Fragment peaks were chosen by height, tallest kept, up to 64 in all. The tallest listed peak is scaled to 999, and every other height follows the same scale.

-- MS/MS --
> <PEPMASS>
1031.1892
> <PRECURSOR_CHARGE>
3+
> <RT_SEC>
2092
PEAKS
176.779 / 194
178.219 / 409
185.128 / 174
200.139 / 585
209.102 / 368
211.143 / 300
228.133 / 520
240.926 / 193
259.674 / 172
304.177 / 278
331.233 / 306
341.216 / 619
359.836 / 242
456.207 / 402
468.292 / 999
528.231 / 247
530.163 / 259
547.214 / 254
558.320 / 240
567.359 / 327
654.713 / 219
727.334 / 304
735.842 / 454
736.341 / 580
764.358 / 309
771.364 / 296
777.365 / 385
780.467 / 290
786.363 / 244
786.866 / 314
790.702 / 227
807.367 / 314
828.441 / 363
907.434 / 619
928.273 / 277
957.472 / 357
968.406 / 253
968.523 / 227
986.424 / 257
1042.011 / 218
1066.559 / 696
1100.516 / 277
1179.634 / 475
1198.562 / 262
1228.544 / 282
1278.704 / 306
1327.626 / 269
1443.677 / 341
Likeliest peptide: KTENIEILM[Oxidation]NH[Oxidation]DTLEVLGDNNVVHAIK, outside chance
Fragment matches: 331.233 y3, 468.292 y4, 567.359 y5, 780.467 y7, 1066.559 y10, 1179.634 y11, 1278.704 y12, 828.441 b7, 735.842 b12++, 786.363 b13++, 907.434 b15++, 1042.011 b18++, 456.207 b4-NH3, 727.334 b12-NH3++, 777.365 b13-H2O++, 530.163 internal M[Oxidation]NH[Oxidation]D, 736.341 b12++ M+1, 786.866 b13++ M+1

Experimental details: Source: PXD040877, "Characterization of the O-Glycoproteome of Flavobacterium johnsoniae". Sample from Flavobacterium johnsoniae UW101. Sample conditions: strain: UW101; material: soluble fraction; extract: SDS-PAGE gel bands, trypsin digest. Protein digestion was performed with trypsin. Measurements were performed with Orbitrap Fusion Lumos as the instrument.